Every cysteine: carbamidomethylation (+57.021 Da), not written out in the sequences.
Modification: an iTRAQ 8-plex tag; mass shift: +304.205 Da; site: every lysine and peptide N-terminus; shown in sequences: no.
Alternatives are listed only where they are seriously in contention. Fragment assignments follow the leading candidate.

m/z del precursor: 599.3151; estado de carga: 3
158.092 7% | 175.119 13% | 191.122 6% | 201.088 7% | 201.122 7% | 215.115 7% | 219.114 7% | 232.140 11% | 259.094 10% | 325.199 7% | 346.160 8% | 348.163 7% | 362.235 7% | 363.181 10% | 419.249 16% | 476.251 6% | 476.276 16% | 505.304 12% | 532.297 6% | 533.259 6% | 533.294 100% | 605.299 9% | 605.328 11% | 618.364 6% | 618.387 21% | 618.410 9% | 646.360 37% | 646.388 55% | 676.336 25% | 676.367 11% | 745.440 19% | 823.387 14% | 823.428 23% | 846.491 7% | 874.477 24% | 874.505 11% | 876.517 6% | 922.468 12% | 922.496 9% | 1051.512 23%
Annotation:
175.119: y1
232.140: y2
363.181: y3
605.299: y5
676.336: y6
823.428: y7
922.468: y8
1051.512: y9
362.235: b1
419.249: b2
533.294: b3
646.388: b4
745.440: b5
874.505: b6
158.092: y1-NH3
215.115: y2-NH3
346.160: y3-NH3
505.304: a3
618.387: a4
846.491: a6
Best hit: GGNLVEVFAELMGR [99%]
Elemental formula: C72[13C]7H130N21[15N]O23S; Monoisotopic mass: 1794.9605 Da; Precursor mass error: -20.6 ppm; Explained intensity: 65%; Cleavages seen: 12 of 13; Source protein: Pyruvate dehydrogenase E1 component subunit alpha (Ahy_A03g011010, A0A444ZV61); Protein positions: 130-143; Protein's organism: Arachis hypogaea

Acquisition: The sample is from Arachis hypogaea. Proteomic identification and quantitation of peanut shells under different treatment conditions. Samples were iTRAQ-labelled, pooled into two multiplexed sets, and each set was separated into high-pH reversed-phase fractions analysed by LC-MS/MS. The sample: run type: fraction series; material: shell; extract: high-pH reversed-phase peptide fraction; itraq channels: mixed treatment conditions. The digestion used trypsin. These spectra were measured on TripleTOF 5600.